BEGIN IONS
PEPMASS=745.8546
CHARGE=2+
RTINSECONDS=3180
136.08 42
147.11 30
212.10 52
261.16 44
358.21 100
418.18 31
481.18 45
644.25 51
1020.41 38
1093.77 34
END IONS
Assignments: y1+ (147.11); y2+ (261.16); y3+ (358.21); b5+ (481.18); b6+ (644.25); b9+ (1020.41); internal PN (212.10); immonium Y (136.08)
Potential peptides: {"[+43.0058]-GGAHDYYNVLPNK": "80%"}

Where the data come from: Source species: Homo sapiens. Recorded for this sample: strain: OSU-CLL; material: cells; treatment: alkyne-tagged analog 19; time: 2 h; extract: click-chemistry biotin azide streptavidin pull-down, tryptic digest. Proteolytic enzyme: trypsin. The peptide ions were fragmented by HCD; the mass spectrometer was Orbitrap Fusion Lumos.